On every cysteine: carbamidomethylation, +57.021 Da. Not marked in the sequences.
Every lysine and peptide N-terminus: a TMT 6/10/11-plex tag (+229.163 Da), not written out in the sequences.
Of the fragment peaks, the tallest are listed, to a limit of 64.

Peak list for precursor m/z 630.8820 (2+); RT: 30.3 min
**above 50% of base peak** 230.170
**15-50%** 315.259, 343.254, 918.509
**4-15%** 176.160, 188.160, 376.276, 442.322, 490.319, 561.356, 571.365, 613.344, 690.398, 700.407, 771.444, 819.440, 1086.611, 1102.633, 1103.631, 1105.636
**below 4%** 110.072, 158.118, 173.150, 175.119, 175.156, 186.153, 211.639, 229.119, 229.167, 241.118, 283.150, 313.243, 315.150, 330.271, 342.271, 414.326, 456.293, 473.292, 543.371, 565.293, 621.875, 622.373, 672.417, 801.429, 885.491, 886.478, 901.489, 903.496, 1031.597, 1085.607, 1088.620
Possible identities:
1. IVEEANK, 99%
Calculated mass: 1259.7491 Da
Intensity explained: 75%
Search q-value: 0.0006
Observed mass: 1259.749 Da
Marked peaks: intact tag = 230.170; b1+ = 343.254; a1+ = 315.259; y6+ = 918.509; y3+ = 561.356; b2+ = 442.322; y1+ = 376.276; b3+ = 571.365; b4+ = 700.407; y2+ = 490.319; y4+ = 690.398; y5+ = 819.440; b5+ = 771.444; b6+ = 885.491; prec-NH3++ = 622.373; y2-NH3+ = 473.292; a4+ = 672.417; a2+ = 414.326; y5-H2O+ = 801.429; prec-H2O++ = 621.875; a3+ = 543.371; y6-NH3+ = 901.489; int(VE) = 229.119

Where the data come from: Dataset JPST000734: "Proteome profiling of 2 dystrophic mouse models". Sample origin: Mus musculus. The protease used was trypsin. Instrument: Q Exactive, HCD.